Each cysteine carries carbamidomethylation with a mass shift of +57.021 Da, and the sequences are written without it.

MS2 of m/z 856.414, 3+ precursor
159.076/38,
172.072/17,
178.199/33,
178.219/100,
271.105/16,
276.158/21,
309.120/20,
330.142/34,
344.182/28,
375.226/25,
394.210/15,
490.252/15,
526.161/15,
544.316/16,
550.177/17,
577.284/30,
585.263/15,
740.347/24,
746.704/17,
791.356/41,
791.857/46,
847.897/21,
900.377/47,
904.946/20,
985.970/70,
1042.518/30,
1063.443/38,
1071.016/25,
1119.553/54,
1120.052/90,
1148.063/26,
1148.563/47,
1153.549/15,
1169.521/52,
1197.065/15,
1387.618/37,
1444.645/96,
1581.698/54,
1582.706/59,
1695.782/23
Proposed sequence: SANGPGLYLIHGPNLYCYSDVEK (99%)
Modified residues: only the fixed ones
Chemical formula: C115H171N29O36S
Theoretical neutral mass: 2566.2162 Da
Share of listed intensity explained: 72%
Bonds covered: 17 of 22
Neutral mass: 2566.220 Da
Specificity: one end was not made by the enzyme
Annotated peaks: y12 = 1444.645, y19²⁺ M+1 = 1120.052, y16²⁺ = 985.970, y13 M+1 = 1582.706, y19²⁺ = 1119.553, y13 = 1581.698, y7 = 900.377, y20²⁺ M+1 = 1148.563, y13²⁺ M+1 = 791.857, y13²⁺ = 791.356, b2 = 159.076, y8 = 1063.443, y11 = 1387.618, b4 = 330.142, y5 = 577.284, y17²⁺ = 1042.518, y20²⁺ = 1148.063, y3 = 375.226, y18²⁺ = 1071.016, y6 = 740.347, y2 = 276.158, y14²⁺ = 847.897, NG internal = 172.072, PGLYL internal = 544.316, y4 = 490.252, CYSD internal = 526.161

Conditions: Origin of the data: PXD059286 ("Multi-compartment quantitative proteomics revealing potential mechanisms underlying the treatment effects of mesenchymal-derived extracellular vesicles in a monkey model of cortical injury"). The sample derives from Macaca mulatta. Experimental condition: material: depleted plasma; health: cortical injury of primary motor cortex; time: 14 days after injury (before second infusion). The protease here was trypsin. Fragmentation: HCD; instrument: Orbitrap Fusion Lumos.